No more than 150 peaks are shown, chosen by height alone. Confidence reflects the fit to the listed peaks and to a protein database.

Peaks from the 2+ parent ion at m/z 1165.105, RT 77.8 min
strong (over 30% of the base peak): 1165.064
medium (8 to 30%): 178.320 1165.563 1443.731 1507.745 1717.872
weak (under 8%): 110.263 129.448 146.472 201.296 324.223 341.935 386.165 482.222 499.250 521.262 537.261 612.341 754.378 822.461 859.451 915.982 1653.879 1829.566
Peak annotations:
521.262: y5
1507.745: y15
754.378: y15²⁺
1717.872: y17 +PI
859.451: y17²⁺
915.982: y18²⁺ +L
499.250: b5
612.341: b6 +L
822.461: b8 +PI
1653.879: y17-CH4SO
482.222: b5-NH3
386.165: internal DGNV
Sequence: IDGNVLPIPM(+15.99)ATTEGALVASTSR
Confidence: 60%
Measured neutral mass: 2328.195 Da

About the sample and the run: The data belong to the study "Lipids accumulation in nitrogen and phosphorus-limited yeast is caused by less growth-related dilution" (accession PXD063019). Species listed for the study: Yarrowia lipolytica and Rhodotorula toruloides. The sample: strain: IFO0880; material: cells; method: label-free data-dependent acquisition, Orbitrap Fusion Lumos. Digestion protease: trypsin. How were the ions fragmented? By HCD.